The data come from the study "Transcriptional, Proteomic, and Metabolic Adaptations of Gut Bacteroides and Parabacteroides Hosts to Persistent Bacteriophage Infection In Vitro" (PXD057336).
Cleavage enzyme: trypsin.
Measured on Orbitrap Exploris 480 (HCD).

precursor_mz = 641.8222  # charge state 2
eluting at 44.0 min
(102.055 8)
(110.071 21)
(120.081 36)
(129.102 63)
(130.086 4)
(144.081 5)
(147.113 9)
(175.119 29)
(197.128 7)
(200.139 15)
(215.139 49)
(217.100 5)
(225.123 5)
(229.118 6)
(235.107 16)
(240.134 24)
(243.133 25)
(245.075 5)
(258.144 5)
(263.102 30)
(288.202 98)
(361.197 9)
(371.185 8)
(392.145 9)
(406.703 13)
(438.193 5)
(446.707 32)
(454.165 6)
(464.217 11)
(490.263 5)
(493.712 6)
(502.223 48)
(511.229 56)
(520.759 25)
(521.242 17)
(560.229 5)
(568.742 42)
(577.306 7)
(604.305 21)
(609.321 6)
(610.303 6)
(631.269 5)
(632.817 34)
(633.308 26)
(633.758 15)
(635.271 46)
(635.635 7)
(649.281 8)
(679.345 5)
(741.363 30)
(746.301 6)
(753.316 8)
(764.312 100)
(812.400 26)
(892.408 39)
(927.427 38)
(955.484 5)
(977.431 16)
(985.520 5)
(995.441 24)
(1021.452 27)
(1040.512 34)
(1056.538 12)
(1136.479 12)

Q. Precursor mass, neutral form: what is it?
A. Evaluating 2 × (m/z − 1.00728) gives 1281.630 Da.

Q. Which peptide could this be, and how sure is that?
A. EILDAHNSDIR
Reliability: near certain, 99%
Could also be: -

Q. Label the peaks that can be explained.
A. 288.202 is y2, 215.139 is a2, 927.427 is y8, 632.817 is parent-H2O^2+, 1040.512 is y9, 741.363 is y6, 175.119 is y1, 633.308 is parent-NH3^2+, 812.400 is y7, 520.759 is y9^2+, 243.133 is b2, 995.441 is b9, 110.071 is imm(H), 604.305 is y5, 977.431 is b9-H2O, 406.703 is y7^2+, 464.217 is y8^2+, 102.055 is a1, 371.185 is y6^2+, 577.306 is y10^2+, 229.118 is int LD, 454.165 is int HNSD, 490.263 is y4, 679.345 is b6, 225.123 is b2-H2O

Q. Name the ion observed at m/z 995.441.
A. Ion b9 is the peak at m/z 995.441: the first 9 residues (EILDAHNSD), charge 1+.

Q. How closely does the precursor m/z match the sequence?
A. The deviation from the calculated m/z of 641.8229 is -1.2 ppm.

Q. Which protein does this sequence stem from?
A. Pyruvate kinase (BT_2841, Q8A3W3, Bacteroides thetaiotaomicron), residues 201 to 211; it is shared, with other genes numbering 2.